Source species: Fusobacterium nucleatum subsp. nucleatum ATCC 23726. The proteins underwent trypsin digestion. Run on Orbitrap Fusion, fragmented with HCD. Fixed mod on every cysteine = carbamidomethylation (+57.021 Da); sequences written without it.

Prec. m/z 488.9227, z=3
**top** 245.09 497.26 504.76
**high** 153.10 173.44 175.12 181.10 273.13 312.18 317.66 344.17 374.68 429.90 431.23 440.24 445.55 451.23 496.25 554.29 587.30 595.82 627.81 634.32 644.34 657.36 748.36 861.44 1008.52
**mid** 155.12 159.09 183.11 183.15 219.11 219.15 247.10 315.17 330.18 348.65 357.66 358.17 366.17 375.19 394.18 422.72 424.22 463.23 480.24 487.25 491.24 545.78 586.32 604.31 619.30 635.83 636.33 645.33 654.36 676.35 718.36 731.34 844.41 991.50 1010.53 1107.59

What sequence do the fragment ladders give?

The 3+ precursor at m/z 488.9227 corresponds to a neutral mass of 1463.746 Da.

The y series goes from the C-terminus, and its starting value is water plus a proton (19.018):
y1 175.12: +156.10 = R
y2 312.18: +137.06 = H
y3 440.24: +128.06 = Q
y4 497.26: +57.02 = G
y5 634.32: +137.06 = H
y6 748.36: +114.04 = N
y7 861.44: +113.08 = L/I
y8 1008.52: +147.08 = F
y9 1107.59: +99.07 = V
Last y ion to whole peptide (MH+): 357.16 = a gap, left open

These steps get as far as (357.16 Da)VFLNHGQHR, leaving the gaps open. Each L may be isoleucine.

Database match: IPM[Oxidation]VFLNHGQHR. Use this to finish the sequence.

357.16: IPM[Oxidation], 357.172 by calculation
Calculated mass 1463.746 Da; observed 1463.746 Da.

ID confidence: 99%
Fragment matches:
* 175.12 = y1+
* 312.18 = y2+
* 440.24 = y3+
* 497.26 = y4+
* 634.32 = y5+
* 317.66 = y5++
* 748.36 = y6+
* 374.68 = y6++
* 861.44 = y7+
* 431.23 = y7++
* 1008.52 = y8+
* 504.76 = y8++
* 1107.59 = y9+
* 554.29 = y9++
* 627.81 = y10++
* 451.23 = y11+++
* 604.31 = b5+
* 480.24 = y4-NH3+
* 731.34 = y6-NH3+
* 366.17 = y6-NH3++
* 844.41 = y7-NH3+
* 422.72 = y7-NH3++
* 991.50 = y8-NH3+
* 496.25 = y8-NH3++
* 545.78 = y9-NH3++
* 595.82 = y10-CH4SO++
* 619.30 = y10-NH3++
* 183.15 = a2+
* 330.18 = a3+
* 245.09 = internal PM[Oxidation]
* 344.17 = internal PM[Oxidation]V
* 394.18 = internal M[Oxidation]VF
* 491.24 = internal PM[Oxidation]VF
* 718.36 = internal PM[Oxidation]VFLN